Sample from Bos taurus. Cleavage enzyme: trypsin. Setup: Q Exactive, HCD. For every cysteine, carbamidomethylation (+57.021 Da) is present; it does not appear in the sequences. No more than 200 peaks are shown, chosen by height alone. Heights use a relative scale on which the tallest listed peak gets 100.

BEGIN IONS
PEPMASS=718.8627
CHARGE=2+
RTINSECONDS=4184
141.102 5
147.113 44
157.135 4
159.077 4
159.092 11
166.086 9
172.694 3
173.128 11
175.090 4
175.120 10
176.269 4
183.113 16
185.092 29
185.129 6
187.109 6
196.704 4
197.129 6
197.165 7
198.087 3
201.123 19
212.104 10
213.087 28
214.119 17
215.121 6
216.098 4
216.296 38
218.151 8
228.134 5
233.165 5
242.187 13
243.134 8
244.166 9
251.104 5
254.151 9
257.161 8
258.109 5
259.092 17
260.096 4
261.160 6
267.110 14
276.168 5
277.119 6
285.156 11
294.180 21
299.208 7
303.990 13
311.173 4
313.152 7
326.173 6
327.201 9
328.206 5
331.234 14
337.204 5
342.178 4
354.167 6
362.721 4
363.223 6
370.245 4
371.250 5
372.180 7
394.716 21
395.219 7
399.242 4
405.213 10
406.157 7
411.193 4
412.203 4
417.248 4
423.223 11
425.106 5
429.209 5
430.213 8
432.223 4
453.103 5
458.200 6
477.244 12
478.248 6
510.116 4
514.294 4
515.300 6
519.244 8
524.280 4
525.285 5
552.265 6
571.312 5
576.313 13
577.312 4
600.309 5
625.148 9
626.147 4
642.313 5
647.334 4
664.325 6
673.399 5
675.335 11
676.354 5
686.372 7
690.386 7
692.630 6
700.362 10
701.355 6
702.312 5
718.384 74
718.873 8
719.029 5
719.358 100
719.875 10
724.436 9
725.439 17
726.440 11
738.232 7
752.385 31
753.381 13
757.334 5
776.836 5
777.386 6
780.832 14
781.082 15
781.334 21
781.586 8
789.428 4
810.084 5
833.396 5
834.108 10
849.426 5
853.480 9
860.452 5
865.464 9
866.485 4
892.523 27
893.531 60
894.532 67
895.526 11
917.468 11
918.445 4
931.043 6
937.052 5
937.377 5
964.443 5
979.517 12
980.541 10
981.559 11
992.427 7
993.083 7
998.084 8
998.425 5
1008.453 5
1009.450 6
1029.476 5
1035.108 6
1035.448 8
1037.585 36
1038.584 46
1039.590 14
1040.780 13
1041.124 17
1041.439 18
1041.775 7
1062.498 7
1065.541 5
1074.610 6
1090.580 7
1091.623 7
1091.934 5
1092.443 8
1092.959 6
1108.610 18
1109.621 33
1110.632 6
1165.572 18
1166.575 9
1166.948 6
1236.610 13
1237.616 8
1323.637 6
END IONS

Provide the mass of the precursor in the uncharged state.
The calculation (m/z − 1.00728) × 2 returns 1435.711 Da.

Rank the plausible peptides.
#1 LSAGENISLEEFK	0.90

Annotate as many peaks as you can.
147.113 y1, 294.180 y2, 423.223 y3, 552.265 y4, 752.385 y6, 865.464 y7, 1165.572 y10, 1236.610 y11, 1323.637 y12, 201.123 b2, 276.168 y2-H2O, 405.213 y3-H2O, 647.334 y5-H2O, 183.113 b2-H2O, 254.151 b3-H2O, 311.173 b4-H2O, 173.128 a2, 244.166 a3, 1166.575 y10 M+1, 1237.616 y11 M+1
Probably mixed in: GGVIAGSPAPPELIR, charge 2, m/z 717.41; its peaks: 175.120 y1, 214.119 b3, 327.201 b4, 724.436 y6, 892.523 y8